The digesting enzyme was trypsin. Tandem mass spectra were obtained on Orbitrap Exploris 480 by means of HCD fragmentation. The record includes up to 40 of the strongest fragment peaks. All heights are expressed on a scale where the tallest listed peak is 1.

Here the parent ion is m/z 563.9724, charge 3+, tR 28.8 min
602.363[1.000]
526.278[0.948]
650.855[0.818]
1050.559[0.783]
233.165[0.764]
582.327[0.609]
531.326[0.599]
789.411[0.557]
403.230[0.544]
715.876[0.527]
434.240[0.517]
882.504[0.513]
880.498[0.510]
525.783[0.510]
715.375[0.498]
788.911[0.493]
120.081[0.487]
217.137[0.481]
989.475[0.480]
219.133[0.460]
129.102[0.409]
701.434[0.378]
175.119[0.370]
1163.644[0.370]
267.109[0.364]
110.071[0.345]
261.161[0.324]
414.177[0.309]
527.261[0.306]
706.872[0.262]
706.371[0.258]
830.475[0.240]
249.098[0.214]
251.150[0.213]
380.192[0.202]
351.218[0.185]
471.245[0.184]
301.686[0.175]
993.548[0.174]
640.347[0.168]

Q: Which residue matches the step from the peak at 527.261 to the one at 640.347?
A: The distance between the peaks is 113.086, which fits the residue mass of leucine or isoleucine (L/I), 113.084.

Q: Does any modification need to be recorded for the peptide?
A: None.

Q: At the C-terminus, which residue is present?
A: Arginine, symbol R.

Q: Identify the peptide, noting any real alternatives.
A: IFEHLGYEVAKLDR
Probability correct: 99%

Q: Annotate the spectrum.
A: 110.071 = imm H; 120.081 = imm F; 175.119 = y1; 233.165 = a2; 249.098 = internal EH-H2O; 251.150 = internal HL; 261.161 = b2; 267.109 = internal EH; 301.686 = y5++; 351.218 = y6++; 380.192 = internal EHL; 403.230 = y3; 414.177 = internal FEH; 434.240 = y11+++; 525.783 = y9++; 526.278 = y13+++; 527.261 = b4; 531.326 = y4; 582.327 = y10++; 602.363 = y5; 640.347 = b5; 650.855 = y11++; 701.434 = y6; 706.371 = y12-H2O++; 706.872 = y12-H2O++ 13C; 715.375 = y12++; 715.876 = y12++ 13C; 788.911 = y13++; 789.411 = y13++ 13C; 830.475 = y7; 989.475 = b8; 1050.559 = y9; 1163.644 = y10